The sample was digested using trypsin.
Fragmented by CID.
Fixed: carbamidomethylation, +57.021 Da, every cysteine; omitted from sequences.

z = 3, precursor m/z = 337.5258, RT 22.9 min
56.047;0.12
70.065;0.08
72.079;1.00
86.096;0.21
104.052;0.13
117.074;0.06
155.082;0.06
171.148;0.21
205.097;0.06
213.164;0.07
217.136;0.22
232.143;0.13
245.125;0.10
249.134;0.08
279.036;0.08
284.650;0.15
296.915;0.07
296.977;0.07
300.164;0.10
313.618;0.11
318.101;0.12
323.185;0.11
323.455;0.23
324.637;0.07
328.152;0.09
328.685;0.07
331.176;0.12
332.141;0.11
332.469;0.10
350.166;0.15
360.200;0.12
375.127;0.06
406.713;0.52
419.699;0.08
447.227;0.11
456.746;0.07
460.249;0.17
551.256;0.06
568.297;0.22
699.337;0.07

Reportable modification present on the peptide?
No, none.

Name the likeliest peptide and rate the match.
VVLMAHQGR - 99%

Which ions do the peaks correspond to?
72.079 (imm(V)), 406.713 (y_7²⁺), 568.297 (y_5), 171.148 (a_2), 86.096 (imm(L/I)), 284.650 (y_5²⁺), 104.052 (imm(M)), 232.143 (y_2), 360.200 (y_3), 249.134 (y_4²⁺), 699.337 (y_6)

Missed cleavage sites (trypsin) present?
Missed cleavages: none.

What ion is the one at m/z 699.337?
m/z 699.337 is identified as y_6, representing the last 6 residues (MAHQGR), charge 1+.